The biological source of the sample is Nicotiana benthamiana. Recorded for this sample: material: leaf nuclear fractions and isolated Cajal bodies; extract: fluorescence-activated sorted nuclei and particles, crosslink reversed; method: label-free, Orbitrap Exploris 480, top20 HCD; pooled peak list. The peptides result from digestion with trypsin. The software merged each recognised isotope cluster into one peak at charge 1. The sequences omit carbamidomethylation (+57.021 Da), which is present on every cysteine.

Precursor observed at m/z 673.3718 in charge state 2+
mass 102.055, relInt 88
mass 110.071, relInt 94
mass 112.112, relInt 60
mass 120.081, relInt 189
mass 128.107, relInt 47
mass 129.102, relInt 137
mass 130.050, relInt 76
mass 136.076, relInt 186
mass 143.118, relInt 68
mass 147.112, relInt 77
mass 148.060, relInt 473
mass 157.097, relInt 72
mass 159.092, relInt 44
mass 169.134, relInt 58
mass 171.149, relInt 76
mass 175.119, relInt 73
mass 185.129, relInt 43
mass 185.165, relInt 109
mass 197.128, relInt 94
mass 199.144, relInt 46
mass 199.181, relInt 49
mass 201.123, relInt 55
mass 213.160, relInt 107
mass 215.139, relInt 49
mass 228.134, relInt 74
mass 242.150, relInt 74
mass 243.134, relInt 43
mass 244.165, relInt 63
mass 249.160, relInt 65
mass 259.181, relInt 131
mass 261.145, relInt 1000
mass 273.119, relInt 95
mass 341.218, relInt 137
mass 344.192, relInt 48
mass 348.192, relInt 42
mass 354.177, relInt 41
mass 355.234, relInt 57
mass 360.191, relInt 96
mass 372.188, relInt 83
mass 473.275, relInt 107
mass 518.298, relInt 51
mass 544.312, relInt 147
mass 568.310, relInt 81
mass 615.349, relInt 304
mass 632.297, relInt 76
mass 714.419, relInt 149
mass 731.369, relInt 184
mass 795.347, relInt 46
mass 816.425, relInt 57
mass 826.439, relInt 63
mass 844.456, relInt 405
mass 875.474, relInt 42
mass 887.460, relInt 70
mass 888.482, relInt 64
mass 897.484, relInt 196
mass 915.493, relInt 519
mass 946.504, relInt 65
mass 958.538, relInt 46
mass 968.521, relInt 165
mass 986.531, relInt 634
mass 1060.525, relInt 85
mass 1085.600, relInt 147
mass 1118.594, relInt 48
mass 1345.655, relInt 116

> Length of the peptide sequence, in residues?
14 residues.

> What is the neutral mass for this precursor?
1344.729 Da, obtained as 2 × (m/z − 1.00728).

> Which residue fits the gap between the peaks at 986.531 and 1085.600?
Observed 99.069, residue mass 99.068, matched to valine (V).

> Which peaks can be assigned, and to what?
102.06 Imm-E; 129.10 a2; 130.05 y1-H2O; 136.08 Imm-Y; 148.06 y1; 157.10 b2; 169.13 internal PV-CO; 185.13 internal LA; 185.17 internal VL-CO; 197.13 internal PV; 213.16 internal VL; 242.15 internal AAV; 243.13 y2-H2O; 261.15 y2; 273.12 internal GSGA; 344.19 a5; 348.19 internal YLA; 354.18 b5-H2O; 355.23 internal LAAV; 360.19 internal PVY; 372.19 b5; 473.28 internal PVYL; 544.31 internal PVYLA; 568.31 b7; 615.35 internal PVYLAA; 731.37 b8; 826.44 b9-H2O; 844.46 b9; 897.48 b10-H2O; 915.49 b10; 958.54 a11; 968.52 b11-H2O; 986.53 b11; 1085.60 b12

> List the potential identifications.
VGSGAPVYLAAVLE
Certainty: almost certain

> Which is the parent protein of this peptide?
Histone H2A (LOC104218071, A0A1U7VWI1, Nicotiana sylvestris), residues 52 to 65; the same sequence is also encoded elsewhere (other genes: 1).